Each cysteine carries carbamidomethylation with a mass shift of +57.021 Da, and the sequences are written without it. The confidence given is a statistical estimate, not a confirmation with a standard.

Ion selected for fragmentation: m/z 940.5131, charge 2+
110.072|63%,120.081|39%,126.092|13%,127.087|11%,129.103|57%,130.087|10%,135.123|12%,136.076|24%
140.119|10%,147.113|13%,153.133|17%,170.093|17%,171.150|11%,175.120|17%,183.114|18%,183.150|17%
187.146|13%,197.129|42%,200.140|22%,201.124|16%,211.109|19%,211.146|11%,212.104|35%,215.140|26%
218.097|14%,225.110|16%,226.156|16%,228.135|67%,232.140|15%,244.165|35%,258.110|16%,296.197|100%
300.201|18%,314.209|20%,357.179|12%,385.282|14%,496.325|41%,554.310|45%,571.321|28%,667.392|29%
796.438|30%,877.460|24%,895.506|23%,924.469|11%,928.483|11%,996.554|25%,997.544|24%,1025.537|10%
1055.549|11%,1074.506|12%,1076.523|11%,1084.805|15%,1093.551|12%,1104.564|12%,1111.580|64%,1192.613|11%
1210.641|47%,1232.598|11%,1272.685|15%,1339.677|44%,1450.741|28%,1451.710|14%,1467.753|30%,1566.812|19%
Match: ITVVQEVDTVEICGALK(+6)
Conf.: 99%
Modified residues: a heavy SILAC label on K17
Elemental formula: C75[13C]6H140N20O28S
Error: +2.6 ppm
Share of listed intensity explained: 50%
Bond coverage: 12 of 16
From protein: Glycerol-3-phosphate dehydrogenase [NAD(+)], cytoplasmic (Gpd1, P13707)
Position in protein: 188-204
Neutral mass: 1879.012 Da
Fragment matches:
  135.123 y(1)-H2O+
  153.133 y(1)+
  183.114 internal TV-H2O
  187.146 a(2)+
  197.129 b(2)-H2O+
  200.140 internal VQ-CO
  201.124 internal TV
  215.140 b(2)+
  228.135 internal VQ
  258.110 internal QE
  296.197 b(3)-H2O+
  314.209 b(3)+
  357.179 internal VQE
  554.310 y(5)+
  667.392 y(6)+
  796.438 y(7)+
  895.506 y(8)+
  996.554 y(9)+
  1111.580 y(10)+
  1210.641 y(11)+
  1339.677 y(12)+
  1450.741 y(13)-NH3+
  1467.753 y(13)+
  1566.812 y(14)+

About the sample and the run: The sample originates from Mus musculus. The study asks how the mitochondrial enzyme ACSF3 drives daily rhythms of protein lysine malonylation and hepatic metabolism. Livers from control shRNA and Acsf3 knockdown mice were collected around the clock, spiked with a common heavy SILAC liver reference, and malonylated peptides were enriched and quantified. Sample conditions: material: liver; genotype: Acsf3 knockdown (sh-Acsf3); time: 21 hour; extract: anti-malonyl-lysine antibody enrichment; spike-in: heavy SILAC liver reference mix. Digest: trypsin. Fragment spectra were generated by HCD and measured on Orbitrap Exploris 480.